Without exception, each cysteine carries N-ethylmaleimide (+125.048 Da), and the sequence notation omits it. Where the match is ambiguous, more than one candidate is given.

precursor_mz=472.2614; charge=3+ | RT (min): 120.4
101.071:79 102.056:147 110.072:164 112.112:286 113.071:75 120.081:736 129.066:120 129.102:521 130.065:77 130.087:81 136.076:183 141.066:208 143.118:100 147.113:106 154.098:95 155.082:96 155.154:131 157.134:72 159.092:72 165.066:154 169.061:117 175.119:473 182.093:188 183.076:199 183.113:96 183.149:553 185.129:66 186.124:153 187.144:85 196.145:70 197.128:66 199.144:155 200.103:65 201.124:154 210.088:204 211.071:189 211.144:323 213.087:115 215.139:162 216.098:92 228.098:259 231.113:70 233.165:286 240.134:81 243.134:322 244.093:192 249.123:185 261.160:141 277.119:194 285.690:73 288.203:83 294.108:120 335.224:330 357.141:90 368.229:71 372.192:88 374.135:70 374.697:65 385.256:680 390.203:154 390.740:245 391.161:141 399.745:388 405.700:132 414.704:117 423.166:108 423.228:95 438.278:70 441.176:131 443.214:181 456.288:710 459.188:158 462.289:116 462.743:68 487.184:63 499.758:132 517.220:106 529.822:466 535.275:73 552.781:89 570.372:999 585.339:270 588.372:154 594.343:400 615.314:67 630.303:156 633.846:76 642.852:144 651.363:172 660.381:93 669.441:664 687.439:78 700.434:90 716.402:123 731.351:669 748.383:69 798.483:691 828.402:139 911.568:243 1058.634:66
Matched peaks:
y1	175.119
y2	288.203
y3	385.256
y5	570.372
y5^2	285.690
y6	669.441
y6^2	335.224
y7	798.483
y7^2	399.745
y8	911.568
y8^2	456.288
y9	1058.634
y9^2	529.822
y10^2	594.343
y11^2	651.363
b2	228.098
b3	357.141
y3-NH3	368.229
y7-H2O^2	390.740
y10-H2O^2	585.339
y11-NH3^2	642.852
b2-H2O	210.088
b2-NH3	211.071
b4-NH3	487.184
a2	200.103
int. PL-CO	183.149
int. GK	186.124
int. PL	211.144
int. IE-CO	215.139
int. NE-CO	216.098
int. FI-CO	233.165
int. IE	243.134
int. NE	244.093
int. EF-CO	249.123
int. FI	261.160
int. EF	277.119
int. EFI-H2O	372.192
int. EFI	390.203
int. NEF	391.161
immonium E	102.056
immonium F	120.081
Best match: [+42.0106]-ANEFIEVGKPLR, moderate

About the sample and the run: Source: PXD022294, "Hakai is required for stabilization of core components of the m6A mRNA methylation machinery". Sample source (organism): Drosophila melanogaster. Experimental condition: strain: S2R+; material: cells; genotype: control knockdown (lacZ dsRNA). The peptides result from digestion with trypsin. Instrument and fragmentation method: Q Exactive Plus, HCD.